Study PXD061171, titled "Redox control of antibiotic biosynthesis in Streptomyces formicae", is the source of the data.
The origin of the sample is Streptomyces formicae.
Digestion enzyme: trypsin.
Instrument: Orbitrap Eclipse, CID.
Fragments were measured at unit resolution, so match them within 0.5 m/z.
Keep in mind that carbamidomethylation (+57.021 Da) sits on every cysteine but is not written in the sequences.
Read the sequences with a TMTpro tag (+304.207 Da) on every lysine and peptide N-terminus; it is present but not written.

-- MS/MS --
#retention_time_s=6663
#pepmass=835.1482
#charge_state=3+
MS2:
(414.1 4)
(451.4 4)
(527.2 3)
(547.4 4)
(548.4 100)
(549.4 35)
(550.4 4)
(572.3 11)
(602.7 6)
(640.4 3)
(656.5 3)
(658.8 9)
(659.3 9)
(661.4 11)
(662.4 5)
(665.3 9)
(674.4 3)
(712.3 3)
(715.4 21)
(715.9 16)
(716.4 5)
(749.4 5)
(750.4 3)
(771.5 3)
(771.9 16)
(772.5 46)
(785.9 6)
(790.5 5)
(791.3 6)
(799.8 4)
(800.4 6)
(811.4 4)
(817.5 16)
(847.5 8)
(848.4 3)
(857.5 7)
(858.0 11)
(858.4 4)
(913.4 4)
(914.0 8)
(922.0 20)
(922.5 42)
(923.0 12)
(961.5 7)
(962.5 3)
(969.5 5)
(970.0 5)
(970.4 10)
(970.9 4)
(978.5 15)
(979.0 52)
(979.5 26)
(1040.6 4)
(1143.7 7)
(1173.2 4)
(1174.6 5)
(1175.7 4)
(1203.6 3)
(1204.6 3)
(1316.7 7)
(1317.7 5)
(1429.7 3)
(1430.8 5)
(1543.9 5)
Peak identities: [(451.4, "y1"), (548.4, "y2"), (661.4, "y3"), (790.5, "y4"), (847.5, "y5"), (961.5, "y6"), (817.5, "y12++"), (640.4, "b3"), (969.5, "b6"), (1040.6, "b7"), (1203.6, "b8"), (1316.7, "b9"), (658.8, "b9++"), (1429.7, "b10"), (715.4, "b10++"), (771.9, "b11++"), (857.5, "b13++"), (922.5, "b14++"), (979.0, "b15++"), (549.4, "y2 iso1"), (662.4, "y3 iso1"), (962.5, "y6 iso1"), (1317.7, "b9 iso1")]
Top candidate: STFTEVAYLLINGELPK
Match confidence: 99%
Elemental formula: C104[13C]14H189N21[15N]4O33
Monoisotopic mass: 2502.4231 Da
Error: -0.1 ppm
Intensity explained: 54%
Bonds covered: 13 of 16
Protein: Citrate synthase (KY5_2891c, A0A291Q874)
Protein positions: 84-100
Protein's organism: Streptomyces formicae
Measured neutral mass: 2502.423 Da